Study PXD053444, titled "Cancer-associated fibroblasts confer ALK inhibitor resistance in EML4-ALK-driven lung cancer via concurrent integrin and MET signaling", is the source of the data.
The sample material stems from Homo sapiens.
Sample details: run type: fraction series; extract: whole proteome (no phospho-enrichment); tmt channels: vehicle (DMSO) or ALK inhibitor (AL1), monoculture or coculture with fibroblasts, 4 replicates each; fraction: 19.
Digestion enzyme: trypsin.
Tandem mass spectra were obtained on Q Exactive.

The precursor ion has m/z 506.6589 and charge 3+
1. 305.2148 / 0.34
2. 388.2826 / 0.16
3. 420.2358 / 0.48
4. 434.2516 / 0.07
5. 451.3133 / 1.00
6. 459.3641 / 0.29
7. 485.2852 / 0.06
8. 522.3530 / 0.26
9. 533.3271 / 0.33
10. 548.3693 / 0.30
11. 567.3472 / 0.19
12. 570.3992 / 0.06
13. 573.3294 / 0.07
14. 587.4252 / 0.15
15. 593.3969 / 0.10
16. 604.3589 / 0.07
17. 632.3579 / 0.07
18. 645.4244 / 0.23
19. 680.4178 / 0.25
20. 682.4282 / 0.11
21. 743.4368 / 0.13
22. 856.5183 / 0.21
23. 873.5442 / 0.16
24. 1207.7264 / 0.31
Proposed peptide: (tmtpro)-ERLGLPPK(tmtpro) (98%)
Chemical formula: C57[13C]14H122N14[15N]4O17 | Calculated monoisotopic mass: 1516.9586 Da | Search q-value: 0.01 | Protein's organism: Homo sapiens | Precursor neutral mass: 1516.955 Da | Residues whose order the peaks leave open: R2-L5
Peak annotations: {"tag ion": 305.2148, "b1+": 434.2516, "y1+": 451.3133, "y2+": 548.3693, "b2-NH3+": 573.3294, "y3+": 645.4244, "b4-NH3+": 743.4368, "b5-NH3+": 856.5183, "b5+": 873.5442}